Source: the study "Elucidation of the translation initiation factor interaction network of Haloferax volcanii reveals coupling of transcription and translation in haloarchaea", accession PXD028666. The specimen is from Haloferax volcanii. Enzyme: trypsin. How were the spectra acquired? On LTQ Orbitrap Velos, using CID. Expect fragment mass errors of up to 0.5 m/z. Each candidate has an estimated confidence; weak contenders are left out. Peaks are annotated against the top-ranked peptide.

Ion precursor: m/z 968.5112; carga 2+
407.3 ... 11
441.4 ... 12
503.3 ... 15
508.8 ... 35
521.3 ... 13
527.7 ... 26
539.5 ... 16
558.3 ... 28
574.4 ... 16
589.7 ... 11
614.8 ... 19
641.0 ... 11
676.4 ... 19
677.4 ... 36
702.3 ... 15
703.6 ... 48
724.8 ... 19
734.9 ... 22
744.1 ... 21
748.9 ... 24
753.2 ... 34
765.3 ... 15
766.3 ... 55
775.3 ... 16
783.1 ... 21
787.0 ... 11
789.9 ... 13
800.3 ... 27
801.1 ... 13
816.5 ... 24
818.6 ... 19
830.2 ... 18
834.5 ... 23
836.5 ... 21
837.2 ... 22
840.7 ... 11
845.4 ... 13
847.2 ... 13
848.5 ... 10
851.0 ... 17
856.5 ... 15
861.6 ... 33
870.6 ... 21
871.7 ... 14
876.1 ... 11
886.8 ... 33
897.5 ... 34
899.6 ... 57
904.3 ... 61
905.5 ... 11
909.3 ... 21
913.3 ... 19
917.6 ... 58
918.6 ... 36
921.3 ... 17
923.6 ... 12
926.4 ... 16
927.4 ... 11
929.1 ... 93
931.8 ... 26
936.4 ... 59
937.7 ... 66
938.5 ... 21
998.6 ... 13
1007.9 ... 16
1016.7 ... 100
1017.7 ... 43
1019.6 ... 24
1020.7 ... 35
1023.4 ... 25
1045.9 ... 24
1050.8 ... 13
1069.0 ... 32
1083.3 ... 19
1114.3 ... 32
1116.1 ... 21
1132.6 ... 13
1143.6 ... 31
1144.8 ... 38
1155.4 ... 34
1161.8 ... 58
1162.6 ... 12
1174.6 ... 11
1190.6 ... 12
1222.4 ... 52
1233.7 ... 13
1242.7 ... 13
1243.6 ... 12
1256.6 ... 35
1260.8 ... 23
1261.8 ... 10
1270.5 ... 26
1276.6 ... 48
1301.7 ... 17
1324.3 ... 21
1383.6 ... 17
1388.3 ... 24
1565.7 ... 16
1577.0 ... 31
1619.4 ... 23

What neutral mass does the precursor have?
It comes to 1935.008 Da, via (m/z − 1.00728) × 2.

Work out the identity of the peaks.
503.3 = y5+ | 574.4 = y6+ | 702.3 = y7+ | 917.6 = y9+ | 1161.8 = y11+ | 1260.8 = y12+ | 856.5 = y16++ | 913.3 = y17++ | 539.5 = b5+ | 676.4 = b6+ | 775.3 = b7+ | 904.3 = b8+ | 1019.6 = b9+ | 753.2 = b14++ | 1242.7 = y12-H2O+ | 521.3 = b5-H2O+ | 918.6 = y9+ M+1 | 1243.6 = y12-H2O+ M+1 | 1261.8 = y12+ M+1

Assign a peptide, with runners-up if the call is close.
[-17.0265]-QLINSHVEDNTKAAALTK (prob. 99%)

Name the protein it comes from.
CBS domain-containing protein (FQA18_03875, A0A558GDP7), residues 51 to 68 (not unique: other genes encoding it, 1).